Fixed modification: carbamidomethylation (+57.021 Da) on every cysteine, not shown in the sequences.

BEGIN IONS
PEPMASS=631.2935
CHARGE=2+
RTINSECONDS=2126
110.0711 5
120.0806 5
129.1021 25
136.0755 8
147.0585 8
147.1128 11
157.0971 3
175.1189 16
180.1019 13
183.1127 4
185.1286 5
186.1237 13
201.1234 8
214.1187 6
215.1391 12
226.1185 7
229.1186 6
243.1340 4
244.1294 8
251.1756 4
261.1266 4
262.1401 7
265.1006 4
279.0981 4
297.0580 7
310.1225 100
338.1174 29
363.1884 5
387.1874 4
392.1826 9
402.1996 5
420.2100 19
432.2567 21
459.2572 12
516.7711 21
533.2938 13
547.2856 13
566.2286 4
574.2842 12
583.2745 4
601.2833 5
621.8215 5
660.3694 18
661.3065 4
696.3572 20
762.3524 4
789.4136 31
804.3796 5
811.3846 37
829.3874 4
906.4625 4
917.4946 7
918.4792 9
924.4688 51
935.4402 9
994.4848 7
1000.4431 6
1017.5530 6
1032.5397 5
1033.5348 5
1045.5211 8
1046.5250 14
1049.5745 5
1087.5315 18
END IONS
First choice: [+43.0058]-MYIDYLGTDK (moderate, 75%); alternatively something unlisted (very low, 25%)
Fragment ions:
y1-H2O: 129.10
Imm-Y: 136.08
a1: 147.06
y1: 147.11
internal ID-CO: 201.12
internal ID: 229.12
y2-H2O: 244.13
y2: 262.14
internal DY: 279.10
a2: 310.12
b2: 338.12
y3: 363.19
internal LGTD: 387.19
internal YID: 392.18
y4-H2O: 402.20
y4: 420.21
y5: 533.29
b4: 566.23
y6: 696.36
y7: 811.38
y8-H2O: 906.46
y8: 924.47
b8: 1000.44
y9: 1087.53

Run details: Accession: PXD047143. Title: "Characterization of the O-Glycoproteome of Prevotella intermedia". The sample analysed here came from Prevotella intermedia ATCC 25611 = DSM 20706. Experimental condition: strain: ATCC 25611. The protease here was trypsin. These spectra were measured on Orbitrap Fusion Lumos.